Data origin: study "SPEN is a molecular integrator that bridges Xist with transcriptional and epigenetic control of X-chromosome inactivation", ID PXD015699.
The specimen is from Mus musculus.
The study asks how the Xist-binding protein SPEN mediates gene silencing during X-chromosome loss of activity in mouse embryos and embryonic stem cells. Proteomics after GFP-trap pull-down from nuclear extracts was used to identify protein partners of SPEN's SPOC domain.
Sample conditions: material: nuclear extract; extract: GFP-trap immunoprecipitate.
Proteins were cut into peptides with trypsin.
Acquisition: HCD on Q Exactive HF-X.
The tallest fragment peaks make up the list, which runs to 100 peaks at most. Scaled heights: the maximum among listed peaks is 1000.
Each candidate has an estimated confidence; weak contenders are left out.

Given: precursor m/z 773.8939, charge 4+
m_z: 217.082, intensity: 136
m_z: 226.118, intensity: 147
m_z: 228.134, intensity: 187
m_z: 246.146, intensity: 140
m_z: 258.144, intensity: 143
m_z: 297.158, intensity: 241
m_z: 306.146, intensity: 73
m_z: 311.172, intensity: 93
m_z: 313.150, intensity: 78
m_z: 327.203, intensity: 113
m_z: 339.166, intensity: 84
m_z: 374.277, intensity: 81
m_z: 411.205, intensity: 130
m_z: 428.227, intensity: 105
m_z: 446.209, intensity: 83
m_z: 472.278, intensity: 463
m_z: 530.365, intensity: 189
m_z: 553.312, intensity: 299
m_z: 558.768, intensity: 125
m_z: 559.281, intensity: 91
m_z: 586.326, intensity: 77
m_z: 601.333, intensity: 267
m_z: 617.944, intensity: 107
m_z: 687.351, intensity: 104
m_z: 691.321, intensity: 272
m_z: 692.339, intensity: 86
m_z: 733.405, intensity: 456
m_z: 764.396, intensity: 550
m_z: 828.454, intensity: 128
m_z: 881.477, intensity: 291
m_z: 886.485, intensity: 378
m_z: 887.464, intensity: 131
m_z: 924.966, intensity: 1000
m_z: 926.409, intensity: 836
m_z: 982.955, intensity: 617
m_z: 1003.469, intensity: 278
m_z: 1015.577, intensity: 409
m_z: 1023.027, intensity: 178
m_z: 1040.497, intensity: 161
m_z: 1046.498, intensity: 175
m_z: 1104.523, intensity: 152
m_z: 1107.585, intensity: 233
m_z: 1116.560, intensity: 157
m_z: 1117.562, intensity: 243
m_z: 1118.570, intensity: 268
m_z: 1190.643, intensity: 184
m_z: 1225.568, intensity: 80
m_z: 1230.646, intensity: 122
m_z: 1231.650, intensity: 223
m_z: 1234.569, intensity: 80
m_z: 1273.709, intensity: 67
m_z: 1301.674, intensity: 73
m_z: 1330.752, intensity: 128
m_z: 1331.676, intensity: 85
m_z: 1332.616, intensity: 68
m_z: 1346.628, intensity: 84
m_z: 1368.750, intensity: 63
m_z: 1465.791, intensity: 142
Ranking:
1. KRPSFDDRLEDDDFDLIEENLGVKVK: 90%
Theoretical neutral mass: 3091.5462 Da
Protein: Transcription elongation factor SPT6 (Supt6h, Q62383)
Organism: Mus musculus
Observed mass: 3091.546 Da
Stretches of unproven order: K1-E10, D11-D15, E18-N20, G22-V23, K24-K26
Fragment matches: y3+ at 374.277, y5+ at 530.365, y9+ at 1015.577, y16++ at 924.966, b15++ at 926.409, b15+++ at 617.944, b16++ at 982.955, b20++ at 1225.568